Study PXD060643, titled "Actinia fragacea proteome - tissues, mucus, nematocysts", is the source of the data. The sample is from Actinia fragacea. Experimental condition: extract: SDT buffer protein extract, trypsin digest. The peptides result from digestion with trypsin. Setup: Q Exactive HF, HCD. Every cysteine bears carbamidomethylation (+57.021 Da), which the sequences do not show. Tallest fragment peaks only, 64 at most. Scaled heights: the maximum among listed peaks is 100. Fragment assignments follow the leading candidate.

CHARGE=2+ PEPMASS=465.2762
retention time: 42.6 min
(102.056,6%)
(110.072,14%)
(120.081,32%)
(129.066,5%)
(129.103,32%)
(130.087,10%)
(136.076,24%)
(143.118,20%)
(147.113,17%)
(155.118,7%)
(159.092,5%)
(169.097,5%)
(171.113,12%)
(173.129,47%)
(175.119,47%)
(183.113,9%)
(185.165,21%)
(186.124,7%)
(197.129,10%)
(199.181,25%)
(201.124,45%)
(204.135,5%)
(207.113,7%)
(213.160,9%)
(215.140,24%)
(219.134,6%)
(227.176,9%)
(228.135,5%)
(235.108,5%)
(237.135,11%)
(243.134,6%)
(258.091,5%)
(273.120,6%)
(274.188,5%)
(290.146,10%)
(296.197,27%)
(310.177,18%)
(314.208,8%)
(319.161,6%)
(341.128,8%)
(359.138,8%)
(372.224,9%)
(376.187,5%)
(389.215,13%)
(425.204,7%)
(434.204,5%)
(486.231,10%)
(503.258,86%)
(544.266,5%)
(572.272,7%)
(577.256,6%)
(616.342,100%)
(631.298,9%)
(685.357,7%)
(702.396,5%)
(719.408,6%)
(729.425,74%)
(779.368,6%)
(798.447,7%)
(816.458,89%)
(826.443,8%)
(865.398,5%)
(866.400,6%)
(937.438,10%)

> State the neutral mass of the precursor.
The neutral mass is 928.538 Da, from (m/z − 1.00728) × 2.

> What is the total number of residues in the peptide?
It contains 8 residues.

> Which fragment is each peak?
y1+ 175.119
y2+ 290.146
y3+ 389.215
y4+ 503.258
y5+ 616.342
y6+ 729.425
y7+ 816.458
b2+ 201.124
b3+ 314.208
y2-NH3+ 273.120
y4-NH3+ 486.231
y7-H2O+ 798.447
b2-H2O+ 183.113
b3-H2O+ 296.197
a2+ 173.129
internal-LL-CO 199.181
internal-LL 227.176
internal-LN 228.135

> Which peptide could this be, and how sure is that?
1. LSLLNVDR - 99%

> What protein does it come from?
Protein scribble homolog (LOC116293185, A0A6P8HJ82, Actinia tenebrosa), residues 314 to 321.

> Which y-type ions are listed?
y1, y2, y3, y4, y5, y6 and y7.

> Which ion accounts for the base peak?
m/z 616.342 is identified as y5+, representing the last 5 residues (LNVDR), charge 1+.

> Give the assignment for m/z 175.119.
The ion observed at m/z 175.119 is y1+. It represents the last residue (R), charge 1+.